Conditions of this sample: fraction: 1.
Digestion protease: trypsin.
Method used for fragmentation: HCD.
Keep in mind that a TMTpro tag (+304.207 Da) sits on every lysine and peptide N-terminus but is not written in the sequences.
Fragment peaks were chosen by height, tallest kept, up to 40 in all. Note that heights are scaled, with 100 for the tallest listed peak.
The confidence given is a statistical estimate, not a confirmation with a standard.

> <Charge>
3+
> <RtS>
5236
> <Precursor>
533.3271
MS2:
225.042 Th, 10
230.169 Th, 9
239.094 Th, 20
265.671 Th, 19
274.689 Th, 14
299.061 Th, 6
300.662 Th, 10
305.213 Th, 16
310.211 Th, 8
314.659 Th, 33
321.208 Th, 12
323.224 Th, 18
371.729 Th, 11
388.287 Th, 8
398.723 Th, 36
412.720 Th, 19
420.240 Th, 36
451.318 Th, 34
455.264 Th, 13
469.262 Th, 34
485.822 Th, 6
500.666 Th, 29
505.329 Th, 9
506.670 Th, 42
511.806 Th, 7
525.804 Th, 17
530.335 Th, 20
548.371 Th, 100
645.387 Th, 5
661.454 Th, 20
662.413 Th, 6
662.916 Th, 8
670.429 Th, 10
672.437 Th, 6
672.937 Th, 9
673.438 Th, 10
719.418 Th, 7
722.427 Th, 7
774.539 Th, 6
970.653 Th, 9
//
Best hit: RS[Phospho]PVLLPK (confident)
Mods: phosphorylation on S2
Chemical formula: C58[13C]14H127N14[15N]4O19P
Theoretical neutral mass: 1596.9614 Da
Bonds covered: 5 of 7
Order not shown by the fragments: R1-S2, P3-V4
Interpreted peaks:
| m/z | ion |
|---|---|
| 451.32 | y1+ |
| 548.37 | y2+ |
| 274.69 | y2++ |
| 661.45 | y3+ |
| 774.54 | y4+ |
| 970.65 | y6+ |
| 314.66 | b2++ |
| 412.72 | b4++ |
| 469.26 | b5++ |
| 525.80 | b6++ |
| 530.34 | b2-H3PO4+ |
| 265.67 | b2-H3PO4++ |
| 500.67 | prec-H3PO4+++ |
| 310.21 | internal PVL |
| 305.21 | whole tag |